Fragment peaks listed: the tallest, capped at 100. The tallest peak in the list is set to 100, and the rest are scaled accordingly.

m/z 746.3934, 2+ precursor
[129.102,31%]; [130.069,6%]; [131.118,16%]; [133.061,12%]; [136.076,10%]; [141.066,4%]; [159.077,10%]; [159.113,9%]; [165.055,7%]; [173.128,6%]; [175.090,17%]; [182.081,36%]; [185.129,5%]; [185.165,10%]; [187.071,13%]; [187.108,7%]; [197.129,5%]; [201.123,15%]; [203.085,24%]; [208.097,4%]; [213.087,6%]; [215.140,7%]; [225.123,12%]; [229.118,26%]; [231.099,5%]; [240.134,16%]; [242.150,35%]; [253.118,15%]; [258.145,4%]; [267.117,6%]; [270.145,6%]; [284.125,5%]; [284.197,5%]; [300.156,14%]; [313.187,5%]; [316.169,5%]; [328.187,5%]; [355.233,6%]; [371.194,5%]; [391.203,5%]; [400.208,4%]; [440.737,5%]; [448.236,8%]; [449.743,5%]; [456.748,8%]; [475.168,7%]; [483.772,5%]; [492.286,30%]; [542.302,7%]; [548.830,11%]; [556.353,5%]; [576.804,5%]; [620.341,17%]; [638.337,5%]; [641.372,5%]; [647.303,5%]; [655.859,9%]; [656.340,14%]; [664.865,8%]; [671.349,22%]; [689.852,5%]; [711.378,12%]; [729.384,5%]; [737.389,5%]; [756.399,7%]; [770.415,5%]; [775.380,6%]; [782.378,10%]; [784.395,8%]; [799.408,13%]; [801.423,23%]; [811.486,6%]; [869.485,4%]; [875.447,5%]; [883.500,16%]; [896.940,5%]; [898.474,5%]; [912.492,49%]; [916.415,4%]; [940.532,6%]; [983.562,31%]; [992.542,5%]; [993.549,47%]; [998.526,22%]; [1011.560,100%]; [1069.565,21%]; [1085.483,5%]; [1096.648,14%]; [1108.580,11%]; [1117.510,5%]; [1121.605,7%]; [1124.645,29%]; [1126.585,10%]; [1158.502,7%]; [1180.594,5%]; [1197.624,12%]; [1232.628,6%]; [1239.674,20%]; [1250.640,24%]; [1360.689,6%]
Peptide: IQEERQKVIDAY
Certainty: 0.99
Elemental formula: C65H106N18O22 | Bonds covered: 10 of 11 | Protein match: DUF1014-domain-containing protein (CELE_Y41D4B.11, Q95Y11) | Observed mass: 1490.772 Da | Termini: one end was not made by the enzyme | Residues whose order the peaks leave open: E4-R5
Explained peaks: 136.076: Imm-Y; 159.077: int(DA-28); 182.081: y_1; 187.071: int(DA); 201.123: int(ID-28); 225.123: b_2-17; 229.118: int(ID); 242.150: b_2; 253.118: y_2; 300.156: int(IDA); 328.187: int(VID); 371.194: b_3; 448.236: b_7-17(2+); 456.748: b_7(2+); 542.302: int(ERQK); 620.341: b_10(2+); 655.859: b_11(2+); 656.340: b_5; 689.852: y_11(2+); 737.389: prec-18(2+); 756.399: a_6; 784.395: b_6; 912.492: b_7; 983.562: a_8; 993.549: b_8-18; 1011.560: b_8; 1096.648: a_9; 1121.605: y_9; 1124.645: b_9; 1232.628: y_10-18; 1239.674: b_10; 1250.640: y_10; 1360.689: y_11-18

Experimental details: The sample was prepared from Caenorhabditis elegans. Sample details: strain: syp-4::ha(ie29); gfp::cosa-1(meIs8); genotype: HA-tagged SYP-4, GFP-tagged COSA-1; material: meiotic nuclei from germline; time: young adult (48 hours after L1); medium: peptone-enriched nematode growth medium with E. coli OP50; treatment: bait: anti-HA antibody (SYP-4::HA); extract: anti-HA immunoprecipitation, in-gel digestion. The proteins had been digested by chymotrypsin.